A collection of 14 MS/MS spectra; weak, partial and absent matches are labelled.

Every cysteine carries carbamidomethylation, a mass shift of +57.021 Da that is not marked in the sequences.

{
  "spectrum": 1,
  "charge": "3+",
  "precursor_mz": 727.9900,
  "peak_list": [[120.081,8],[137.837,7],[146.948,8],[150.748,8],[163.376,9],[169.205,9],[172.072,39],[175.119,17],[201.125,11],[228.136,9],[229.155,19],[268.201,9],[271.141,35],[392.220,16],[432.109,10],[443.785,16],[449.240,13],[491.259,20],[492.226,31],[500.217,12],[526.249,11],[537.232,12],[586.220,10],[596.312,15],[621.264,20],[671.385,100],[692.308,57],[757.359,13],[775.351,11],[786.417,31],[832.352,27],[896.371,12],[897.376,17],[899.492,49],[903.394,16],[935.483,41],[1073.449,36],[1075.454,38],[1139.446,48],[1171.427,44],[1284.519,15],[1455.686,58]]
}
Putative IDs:
#1 GNVLLM(+15.99)GDNIGDAGM(+15.99)AEGMER (confidence 90%)
Molecular formula: C86H144N26O34S3
Taxon: Trichoplusia ni
Identified fragments:
b(2): 172.072
y(1): 175.119
b(3): 271.141
y(4): 492.226
y(5): 621.264
y(6): 692.308
y(8): 896.371
y(11)-CH4SO: 1075.454
y(11): 1139.446

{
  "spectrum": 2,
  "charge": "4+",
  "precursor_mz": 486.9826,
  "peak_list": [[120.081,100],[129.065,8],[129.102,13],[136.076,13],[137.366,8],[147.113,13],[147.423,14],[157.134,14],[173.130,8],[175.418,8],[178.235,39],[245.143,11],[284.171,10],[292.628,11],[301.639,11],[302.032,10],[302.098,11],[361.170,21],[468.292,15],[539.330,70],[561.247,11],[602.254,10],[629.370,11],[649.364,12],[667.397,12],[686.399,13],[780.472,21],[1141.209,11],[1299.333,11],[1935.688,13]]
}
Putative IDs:
#1 FSHETFDDGEIQAALHK (confidence 90%)
Molecular formula: C86H125N23O29
Taxon: Trichoplusia ni
Identified fragments:
immonium F: 120.081
y(1)-H2O: 129.102
y(1): 147.113
y(2): 284.171
b(5)-H2O++: 292.628
int DGE: 302.098
y(4): 468.292
y(5): 539.330
b(5): 602.254
y(7): 780.472

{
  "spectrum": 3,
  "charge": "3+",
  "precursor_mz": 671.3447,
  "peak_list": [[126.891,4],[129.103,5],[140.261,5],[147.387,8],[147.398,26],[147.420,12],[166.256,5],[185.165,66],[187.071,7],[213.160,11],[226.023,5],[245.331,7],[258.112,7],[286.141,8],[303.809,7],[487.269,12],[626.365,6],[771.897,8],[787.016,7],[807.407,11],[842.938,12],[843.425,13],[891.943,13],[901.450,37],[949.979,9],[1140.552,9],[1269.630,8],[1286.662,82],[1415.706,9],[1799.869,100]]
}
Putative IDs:
#1 LVDAAQQPAFRPAENGAEK (confidence 90%)
Molecular formula: C87H138N26O29
Taxon: Trichoplusia ni
Identified fragments:
y(1)-H2O: 129.103
a(2): 185.165
int DA: 187.071
b(2): 213.160
int DAA: 258.112
int VDA: 286.141
y(14)++: 771.897
y(15)++: 807.407
y(16)++: 842.938
y(17)-NH3++: 891.943
y(18)++: 949.979
y(12)-NH3: 1269.630
y(12): 1286.662
y(17): 1799.869

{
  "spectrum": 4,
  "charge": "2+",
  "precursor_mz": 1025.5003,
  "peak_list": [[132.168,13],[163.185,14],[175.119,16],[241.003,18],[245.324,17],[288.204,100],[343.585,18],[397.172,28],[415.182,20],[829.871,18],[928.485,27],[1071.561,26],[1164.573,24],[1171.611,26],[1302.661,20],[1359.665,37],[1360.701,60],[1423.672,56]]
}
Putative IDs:
#1 ELGDVLGMATAQM(+15.99)NISDLR (confidence 90%)
Molecular formula: C84H144N24O31S2
Taxon: Trichoplusia ni
Identified fragments:
y(1): 175.119
y(2): 288.204
b(4)-H2O: 397.172
b(4): 415.182
y(8)-CH4SO: 928.485
y(10): 1164.573
y(11)-CH4SO: 1171.611
y(13)-CH4SO: 1359.665
y(13): 1423.672

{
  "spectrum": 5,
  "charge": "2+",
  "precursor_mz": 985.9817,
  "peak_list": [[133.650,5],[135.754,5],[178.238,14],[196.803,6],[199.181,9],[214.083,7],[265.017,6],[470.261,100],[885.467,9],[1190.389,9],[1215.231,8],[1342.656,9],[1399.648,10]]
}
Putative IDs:
#1 ILDETGPSEGSSSLQPPEK (confidence 60%)
#2 other (confidence 40%)
Identified fragments:
a(2): 199.181
y(4): 470.261
y(8): 885.467
y(13): 1342.656
y(14): 1399.648

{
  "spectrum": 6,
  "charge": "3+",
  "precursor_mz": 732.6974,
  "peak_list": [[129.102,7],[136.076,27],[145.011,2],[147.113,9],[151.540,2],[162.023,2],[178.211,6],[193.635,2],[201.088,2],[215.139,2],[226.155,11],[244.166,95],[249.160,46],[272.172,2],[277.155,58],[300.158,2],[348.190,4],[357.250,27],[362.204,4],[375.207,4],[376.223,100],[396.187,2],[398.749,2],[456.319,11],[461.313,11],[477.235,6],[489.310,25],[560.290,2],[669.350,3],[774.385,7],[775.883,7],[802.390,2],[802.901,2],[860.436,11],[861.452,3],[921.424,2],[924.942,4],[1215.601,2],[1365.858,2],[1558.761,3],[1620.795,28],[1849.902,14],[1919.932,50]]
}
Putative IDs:
#1 YLAEVATGETRNSVVEDSQK (confidence 90%)
Molecular formula: C92H150N26O36
Identified fragments:
y(1)-H2O: 129.102
immonium Y: 136.076
y(1): 147.113
int AE: 201.088
a(2): 249.160
b(2): 277.155
int AEV: 300.158
b(3): 348.190
y(3): 362.204
b(4): 477.235
y(15)-NH3++: 802.390
b(16)++: 860.436
y(17)++: 924.942
y(15): 1620.795
y(18): 1919.932

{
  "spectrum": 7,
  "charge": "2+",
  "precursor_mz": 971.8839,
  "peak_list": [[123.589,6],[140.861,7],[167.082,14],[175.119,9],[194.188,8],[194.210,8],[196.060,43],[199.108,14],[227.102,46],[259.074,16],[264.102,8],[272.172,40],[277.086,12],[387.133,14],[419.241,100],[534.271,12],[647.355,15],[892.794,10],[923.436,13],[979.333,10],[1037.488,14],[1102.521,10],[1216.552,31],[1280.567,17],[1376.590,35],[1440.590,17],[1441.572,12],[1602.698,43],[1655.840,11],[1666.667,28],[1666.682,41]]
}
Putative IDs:
#1 EM(+15.99)PECNENEM(+15.99)LDFPR (confidence 99%)
Molecular formula: C78H119N21O31S3
Taxon: Trichoplusia ni
Identified fragments:
y(1): 175.119
int PE-CO: 199.108
int PE: 227.102
b(2)-H2O: 259.074
y(2): 272.172
b(2): 277.086
int PEC: 387.133
y(3): 419.241
y(4): 534.271
y(5): 647.355
y(7): 923.436
y(8): 1037.488
y(9)-CH4SO: 1102.521
y(10): 1280.567
y(11)-CH4SO: 1376.590
y(11): 1440.590
y(13)-CH4SO: 1602.698
y(13): 1666.682

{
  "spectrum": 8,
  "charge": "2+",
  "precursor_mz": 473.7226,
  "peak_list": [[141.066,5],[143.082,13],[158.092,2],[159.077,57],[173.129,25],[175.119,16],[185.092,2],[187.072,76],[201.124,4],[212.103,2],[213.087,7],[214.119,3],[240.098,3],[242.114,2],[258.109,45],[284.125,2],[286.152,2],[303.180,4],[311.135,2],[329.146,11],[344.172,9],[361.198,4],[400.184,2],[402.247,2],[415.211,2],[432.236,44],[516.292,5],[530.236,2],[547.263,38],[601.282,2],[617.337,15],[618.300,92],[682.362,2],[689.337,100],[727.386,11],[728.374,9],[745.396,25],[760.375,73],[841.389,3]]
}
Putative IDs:
#1 DAAAADAWR (confidence 99%)
Molecular formula: C40H59N13O14
Taxon: Trichoplusia ni
Identified fragments:
int AA: 143.082
y(1)-NH3: 158.092
a(2): 159.077
y(1): 175.119
b(2): 187.072
int AAA: 214.119
b(3)-H2O: 240.098
b(3): 258.109
b(4)-H2O: 311.135
b(4): 329.146
y(2)-NH3: 344.172
y(2): 361.198
b(5): 400.184
y(3)-NH3: 415.211
y(3): 432.236
y(4)-NH3: 530.236
y(4): 547.263
y(5): 618.300
y(6): 689.337
y(7): 760.375

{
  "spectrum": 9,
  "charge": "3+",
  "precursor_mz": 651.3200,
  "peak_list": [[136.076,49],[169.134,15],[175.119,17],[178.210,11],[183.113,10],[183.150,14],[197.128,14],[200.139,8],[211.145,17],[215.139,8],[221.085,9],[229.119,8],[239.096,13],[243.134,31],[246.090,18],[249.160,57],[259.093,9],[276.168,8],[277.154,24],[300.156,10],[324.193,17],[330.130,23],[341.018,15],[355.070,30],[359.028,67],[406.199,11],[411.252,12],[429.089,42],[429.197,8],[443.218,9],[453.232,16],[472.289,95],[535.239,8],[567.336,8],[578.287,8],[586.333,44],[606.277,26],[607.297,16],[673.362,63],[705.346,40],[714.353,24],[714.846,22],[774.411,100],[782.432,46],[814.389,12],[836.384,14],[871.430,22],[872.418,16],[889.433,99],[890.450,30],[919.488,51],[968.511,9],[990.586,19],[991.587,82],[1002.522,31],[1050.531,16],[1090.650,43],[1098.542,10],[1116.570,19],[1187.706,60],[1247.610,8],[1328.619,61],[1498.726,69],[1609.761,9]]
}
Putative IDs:
#1 YLEEAVMNLDTSNPVTR (confidence 99%)
Molecular formula: C83H134N22O30S
Identified fragments:
immonium Y: 136.076
int PV-CO: 169.134
y(1): 175.119
int PV: 197.128
int LE-CO: 215.139
int LD: 229.119
int LE: 243.134
int MN: 246.090
a(2): 249.160
int EE: 259.093
y(2): 276.168
b(2): 277.154
int EAV: 300.156
int EEA: 330.130
b(3): 406.199
int EEAV: 429.197
y(4): 472.289
b(4): 535.239
a(5): 578.287
y(5): 586.333
b(5): 606.277
y(6): 673.362
b(6): 705.346
y(7): 774.411
b(7): 836.384
y(8)-H2O: 871.430
y(8)-NH3: 872.418
y(8): 889.433
y(9): 1002.522
y(10)-H2O: 1098.542
y(10): 1116.570
y(11): 1247.610

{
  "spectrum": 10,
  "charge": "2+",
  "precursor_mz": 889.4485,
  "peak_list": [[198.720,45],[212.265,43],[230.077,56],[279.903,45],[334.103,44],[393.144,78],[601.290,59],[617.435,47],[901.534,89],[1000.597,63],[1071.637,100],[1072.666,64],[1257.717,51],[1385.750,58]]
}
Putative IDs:
#1 NDYEGQAVLINCLLR (confidence 90%)
Molecular formula: C76H124N22O25S
Identified fragments:
b(2): 230.077
b(3): 393.144
y(7): 901.534
y(8): 1000.597
y(9): 1071.637
y(12): 1385.750

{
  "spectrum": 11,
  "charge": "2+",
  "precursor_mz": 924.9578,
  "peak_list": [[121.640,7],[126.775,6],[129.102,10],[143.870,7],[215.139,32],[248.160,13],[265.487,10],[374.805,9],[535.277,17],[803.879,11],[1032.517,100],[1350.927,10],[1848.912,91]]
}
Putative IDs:
#1 EITSEEKPSEALSEATK (confidence 90%)
Molecular formula: C77H129N19O33
Taxon: Trichoplusia ni
Identified fragments:
y(1)-H2O: 129.102
a(2): 215.139
y(2): 248.160
y(5): 535.277
y(15)++: 803.879
y(10): 1032.517
precursor: 1848.912

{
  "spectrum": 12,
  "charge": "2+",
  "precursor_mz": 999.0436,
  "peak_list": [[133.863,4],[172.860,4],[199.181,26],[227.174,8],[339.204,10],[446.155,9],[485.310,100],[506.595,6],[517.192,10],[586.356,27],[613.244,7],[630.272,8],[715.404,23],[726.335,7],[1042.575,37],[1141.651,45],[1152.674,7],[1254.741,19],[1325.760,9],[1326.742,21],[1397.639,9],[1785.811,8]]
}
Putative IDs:
#1 IISDNEAIVDVIETPLQK (confidence 90%)
Molecular formula: C88H149N21O31
Identified fragments:
a(2): 199.181
b(2): 227.174
int PLQ: 339.204
int SDNE: 446.155
y(4): 485.310
y(5): 586.356
y(6): 715.404
b(7)-NH3: 726.335
y(9): 1042.575
y(10): 1141.651
y(11): 1254.741
y(12): 1325.760

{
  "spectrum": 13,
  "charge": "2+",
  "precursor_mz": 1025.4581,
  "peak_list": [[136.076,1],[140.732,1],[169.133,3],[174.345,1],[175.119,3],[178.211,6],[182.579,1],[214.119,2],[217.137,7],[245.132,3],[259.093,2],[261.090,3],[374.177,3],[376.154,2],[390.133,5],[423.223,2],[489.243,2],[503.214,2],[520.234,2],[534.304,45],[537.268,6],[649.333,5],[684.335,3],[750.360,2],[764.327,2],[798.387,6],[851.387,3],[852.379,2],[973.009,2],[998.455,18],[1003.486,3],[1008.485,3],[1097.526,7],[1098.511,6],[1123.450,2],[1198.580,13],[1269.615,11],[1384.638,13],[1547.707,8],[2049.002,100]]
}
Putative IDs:
#1 IMEEYDATVFSDDPYVR (confidence 99%)
Molecular formula: C91H132N20O32S
Taxon: Trichoplusia ni
Identified fragments:
immonium Y: 136.076
y(1): 175.119
a(2): 217.137
b(2): 245.132
int EE: 259.093
int ME: 261.090
b(3): 374.177
int DPY: 376.154
int MEE: 390.133
b(4): 503.214
y(4): 534.304
y(5): 649.333
y(7): 851.387
y(8): 998.455
y(9): 1097.526
y(10): 1198.580
y(11): 1269.615
y(12): 1384.638
y(13): 1547.707

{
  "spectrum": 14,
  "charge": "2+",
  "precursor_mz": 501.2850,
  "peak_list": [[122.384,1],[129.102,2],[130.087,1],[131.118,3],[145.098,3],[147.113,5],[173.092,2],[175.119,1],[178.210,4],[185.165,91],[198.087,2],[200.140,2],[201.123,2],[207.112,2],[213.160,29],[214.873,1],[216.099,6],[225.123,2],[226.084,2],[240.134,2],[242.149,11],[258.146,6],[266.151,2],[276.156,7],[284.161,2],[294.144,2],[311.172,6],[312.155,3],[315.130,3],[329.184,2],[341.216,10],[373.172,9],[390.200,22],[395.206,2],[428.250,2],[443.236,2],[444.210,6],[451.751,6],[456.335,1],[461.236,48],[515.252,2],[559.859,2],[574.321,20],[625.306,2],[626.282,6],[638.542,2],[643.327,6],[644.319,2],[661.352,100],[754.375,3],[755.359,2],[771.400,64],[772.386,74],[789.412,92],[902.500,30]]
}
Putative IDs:
#1 VLQSIANEK (confidence 99%)
Molecular formula: C43H76N12O15
Identified fragments:
y(1)-H2O: 129.102
y(1)-NH3: 130.087
y(1): 147.113
a(2): 185.165
int QS-H2O: 198.087
int SI: 201.123
b(2): 213.160
int QS: 216.099
int LQ: 242.149
y(2)-H2O: 258.146
y(2): 276.156
int LQS-H2O: 311.172
int ANE: 315.130
int LQS: 329.184
b(3): 341.216
y(3)-NH3: 373.172
y(3): 390.200
y(7)++: 395.206
b(4): 428.250
y(8)-NH3++: 443.236
y(4)-NH3: 444.210
y(8)++: 451.751
y(4): 461.236
y(5): 574.321
y(6): 661.352
y(7)-H2O: 771.400
y(7)-NH3: 772.386
y(7): 789.412
y(8): 902.500

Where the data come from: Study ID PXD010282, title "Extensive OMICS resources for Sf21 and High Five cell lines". Species listed for the study: Spodoptera frugiperda and Trichoplusia ni. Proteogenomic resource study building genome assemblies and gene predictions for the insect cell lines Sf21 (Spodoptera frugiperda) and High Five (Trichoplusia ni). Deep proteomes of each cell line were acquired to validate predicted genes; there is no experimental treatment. Protease: trypsin. The software merged each recognised isotope cluster into one peak at charge 1.